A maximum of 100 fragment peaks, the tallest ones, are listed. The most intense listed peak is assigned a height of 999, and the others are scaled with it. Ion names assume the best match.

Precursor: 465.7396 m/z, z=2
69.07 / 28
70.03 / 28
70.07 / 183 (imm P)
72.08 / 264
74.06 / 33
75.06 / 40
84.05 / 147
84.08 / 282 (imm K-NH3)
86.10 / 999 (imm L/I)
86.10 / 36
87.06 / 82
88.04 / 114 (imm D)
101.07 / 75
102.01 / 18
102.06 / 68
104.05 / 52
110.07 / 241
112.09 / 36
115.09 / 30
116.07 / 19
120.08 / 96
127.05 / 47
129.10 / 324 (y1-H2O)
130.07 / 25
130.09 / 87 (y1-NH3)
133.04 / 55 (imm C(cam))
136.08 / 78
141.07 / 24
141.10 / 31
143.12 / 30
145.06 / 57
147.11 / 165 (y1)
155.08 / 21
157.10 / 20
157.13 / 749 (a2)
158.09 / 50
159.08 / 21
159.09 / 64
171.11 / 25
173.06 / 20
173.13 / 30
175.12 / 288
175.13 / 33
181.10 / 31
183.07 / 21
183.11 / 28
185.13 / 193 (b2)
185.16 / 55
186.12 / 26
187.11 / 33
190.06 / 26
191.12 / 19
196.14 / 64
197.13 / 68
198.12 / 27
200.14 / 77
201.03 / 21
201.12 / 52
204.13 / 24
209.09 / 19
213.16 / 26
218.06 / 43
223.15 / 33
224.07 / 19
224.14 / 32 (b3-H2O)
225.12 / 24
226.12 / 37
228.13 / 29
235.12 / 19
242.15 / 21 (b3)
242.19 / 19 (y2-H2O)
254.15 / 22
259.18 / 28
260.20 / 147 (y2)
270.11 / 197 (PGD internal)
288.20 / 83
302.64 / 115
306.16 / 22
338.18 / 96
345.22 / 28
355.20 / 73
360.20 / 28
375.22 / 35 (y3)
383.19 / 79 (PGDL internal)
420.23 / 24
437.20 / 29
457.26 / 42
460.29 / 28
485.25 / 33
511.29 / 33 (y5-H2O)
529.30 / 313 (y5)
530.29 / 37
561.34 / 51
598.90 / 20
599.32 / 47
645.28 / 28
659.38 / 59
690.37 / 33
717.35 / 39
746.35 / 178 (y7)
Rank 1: AIGC(cam)PGDLK (confidence 0.99)
Modifications: carbamidomethylation on C4
Mass error: +0.6 ppm
Explained intensity: 52%
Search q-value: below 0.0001
Source protein: Cysteine and glycine rich protein 1 (EmuJ_000893500, A0A068YGD9)

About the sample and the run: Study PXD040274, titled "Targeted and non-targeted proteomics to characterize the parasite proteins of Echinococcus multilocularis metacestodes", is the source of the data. In terms of species, the sample is from Echinococcus multilocularis. The sample: material: metacestode vesicle tissue; method: nanoLC C18, Q Exactive, data-dependent label-free. Proteins were proteolysed with trypsin. Fragmentation by HCD.